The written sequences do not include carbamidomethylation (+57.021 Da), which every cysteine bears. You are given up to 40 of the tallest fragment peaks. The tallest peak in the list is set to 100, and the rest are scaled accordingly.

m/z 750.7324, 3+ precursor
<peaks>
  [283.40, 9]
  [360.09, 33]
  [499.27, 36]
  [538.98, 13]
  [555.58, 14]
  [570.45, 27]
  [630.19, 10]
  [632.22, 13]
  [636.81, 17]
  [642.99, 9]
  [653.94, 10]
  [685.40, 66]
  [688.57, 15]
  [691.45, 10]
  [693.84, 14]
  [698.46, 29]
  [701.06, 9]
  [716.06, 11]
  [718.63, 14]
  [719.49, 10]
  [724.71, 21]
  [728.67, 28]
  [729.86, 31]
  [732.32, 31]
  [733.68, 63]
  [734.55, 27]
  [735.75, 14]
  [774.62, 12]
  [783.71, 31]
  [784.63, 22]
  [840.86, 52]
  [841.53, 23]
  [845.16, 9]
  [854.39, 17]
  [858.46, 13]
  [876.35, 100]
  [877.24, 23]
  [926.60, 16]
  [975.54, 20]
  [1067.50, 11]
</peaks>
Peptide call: GRVSPSTAAPAVTEAAVDAPTGPK
Confidence: 0.90
PTMs: none; Precursor mass error: +4.5 ppm; Explained intensity: 51%; Bond coverage: 6 of 23; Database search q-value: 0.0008; Neutral mass: 2249.175 Da
Annotation:
<peaks>
  [283.40, 9] ?
  [360.09, 33] ?
  [499.27, 36] y_5
  [538.98, 13] b_12-H2O(2+)
  [555.58, 14] ?
  [570.45, 27] y_6
  [630.19, 10] ?
  [632.22, 13] ?
  [636.81, 17] ?
  [642.99, 9] ?
  [653.94, 10] b_14-H2O(2+)
  [685.40, 66] y_7 or b_7
  [688.57, 15] ?
  [691.45, 10] ?
  [693.84, 14] ?
  [698.46, 29] b_15(2+)
  [701.06, 9] ?
  [716.06, 11] ?
  [718.63, 14] ?
  [719.49, 10] ?
  [724.71, 21] ?
  [728.67, 28] ?
  [729.86, 31] ?
  [732.32, 31] ?
  [733.68, 63] b_16(2+)
  [734.55, 27] ?
  [735.75, 14] ?
  [774.62, 12] b_17-H2O(2+) or y_17-H2O(2+)
  [783.71, 31] y_17(2+) or b_17(2+)
  [784.63, 22] ?
  [840.86, 52] b_18(2+)
  [841.53, 23] ?
  [845.16, 9] ?
  [854.39, 17] ?
  [858.46, 13] ?
  [876.35, 100] b_19(2+)
  [877.24, 23] ?
  [926.60, 16] y_10
  [975.54, 20] b_21(2+)
  [1067.50, 11] ?
</peaks>

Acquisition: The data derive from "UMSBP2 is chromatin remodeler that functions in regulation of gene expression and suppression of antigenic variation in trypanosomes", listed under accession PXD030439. Species sampled: Trypanosoma brucei. Sample conditions: material: cell lysate; treatment: affinity pull-down with TbUMSBP2 bait; extract: high-salt eluate, SDS-PAGE gel band, tryptic digest. Protein cleavage by trypsin. The fragmentation method was CID, and the measurements were made on LTQ Orbitrap. Fragment m/z values are accurate only to about 0.5.